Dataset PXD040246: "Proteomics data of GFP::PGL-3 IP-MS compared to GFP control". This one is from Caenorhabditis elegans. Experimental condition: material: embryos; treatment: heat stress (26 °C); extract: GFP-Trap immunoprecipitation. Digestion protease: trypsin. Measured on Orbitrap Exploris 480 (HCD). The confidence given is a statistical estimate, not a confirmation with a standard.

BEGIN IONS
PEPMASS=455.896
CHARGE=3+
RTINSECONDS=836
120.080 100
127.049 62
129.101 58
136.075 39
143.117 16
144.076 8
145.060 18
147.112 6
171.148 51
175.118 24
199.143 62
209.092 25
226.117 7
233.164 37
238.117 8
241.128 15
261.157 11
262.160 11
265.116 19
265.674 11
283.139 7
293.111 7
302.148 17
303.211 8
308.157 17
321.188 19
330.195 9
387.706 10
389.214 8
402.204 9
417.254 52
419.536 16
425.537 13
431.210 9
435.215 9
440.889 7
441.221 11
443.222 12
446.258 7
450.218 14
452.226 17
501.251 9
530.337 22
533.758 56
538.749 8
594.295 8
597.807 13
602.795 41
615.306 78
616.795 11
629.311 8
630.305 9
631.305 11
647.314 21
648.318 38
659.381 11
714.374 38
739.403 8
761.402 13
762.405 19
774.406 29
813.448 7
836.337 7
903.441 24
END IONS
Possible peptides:
  SGEAYAQELNRK: firm, 99%
Modifications: none
Bond coverage: 6 of 11
From protein: Splicing factor 3B subunit 1 domain-containing protein (sftb-1, G5EEQ8)
Location: 4-15
Order not fixed by the main ion series: S1-G2, E3-Q7
Peak annotations:
127.049 b2-18
129.101 y1-18
417.254 y3
602.795 y10-17(2+)
136.075 imm Y
530.337 y4
321.188 y5-18(2+)
145.060 b2
450.218 parent-17(3+)
659.381 y5
631.305 y11-17(2+)
265.674 y4(2+)
330.195 y5(2+)
303.211 y2
836.337 b8
147.112 y1